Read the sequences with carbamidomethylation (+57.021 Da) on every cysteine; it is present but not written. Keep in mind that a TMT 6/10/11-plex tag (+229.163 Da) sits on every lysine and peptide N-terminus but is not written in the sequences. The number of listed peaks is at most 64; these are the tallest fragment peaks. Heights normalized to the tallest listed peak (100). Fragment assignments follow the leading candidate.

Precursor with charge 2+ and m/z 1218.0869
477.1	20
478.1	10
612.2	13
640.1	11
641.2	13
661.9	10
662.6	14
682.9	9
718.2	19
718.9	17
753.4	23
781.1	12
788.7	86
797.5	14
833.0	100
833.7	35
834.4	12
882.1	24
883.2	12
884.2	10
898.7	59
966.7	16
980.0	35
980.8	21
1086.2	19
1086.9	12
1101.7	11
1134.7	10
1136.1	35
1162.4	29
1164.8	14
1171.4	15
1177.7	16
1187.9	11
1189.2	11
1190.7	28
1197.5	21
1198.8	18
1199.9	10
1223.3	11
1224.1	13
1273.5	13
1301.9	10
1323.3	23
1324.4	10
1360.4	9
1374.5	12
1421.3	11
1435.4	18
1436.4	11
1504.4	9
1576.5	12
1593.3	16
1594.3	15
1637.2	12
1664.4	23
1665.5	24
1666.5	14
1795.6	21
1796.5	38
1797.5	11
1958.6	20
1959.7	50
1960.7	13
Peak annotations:
- y4, 477.1
- y5 +Y, 640.1
- b5, 781.1
- b6 +T, 882.1
- b9 +PED, 1223.3
- b11 +VL, 1435.4
- b11++, 718.2
- b14 +SAA, 1664.4
- b14++, 833.0
- b15 +M, 1795.6
- b15++, 898.7
- b16 +Y, 1958.6
- b16++, 980.0
- b12-H2O, 1504.4
- b6 M+1, 883.2
- b11 M+1, 1436.4
- b14 M+1, 1665.5
Peptide call: HGEEVTPEDVLSAAMYPDVF
Confidence: 0.99
Runners-up: none
Chemical formula: C106[13C]4H164N23[15N]O36S
Calculated mass: 2434.1565 Da
Share of listed intensity explained: 34%
Bonds covered: 7 of 19
Source protein: Pyruvate carboxylase, mitochondrial (PC, P11498)
Taxon: Homo sapiens
Observed mass: 2434.159 Da
Order taken from the database: H1-V5, P7-D9, V10-L11, S12-A14, P17-F20

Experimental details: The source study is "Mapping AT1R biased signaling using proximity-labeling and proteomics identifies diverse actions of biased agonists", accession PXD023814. The sample under study is from Homo sapiens. The sample: material: cells (streptavidin-enriched proximity-labeled proteins); genotype: doxycycline-inducible AT1R-APEX overexpression; extract: biotin-streptavidin enrichment; method: TMT multiplexed labeling, Orbitrap. Proteins were digested with trypsin. The fragments were produced by CID. The fragment scans are low resolution (about ±0.5 m/z).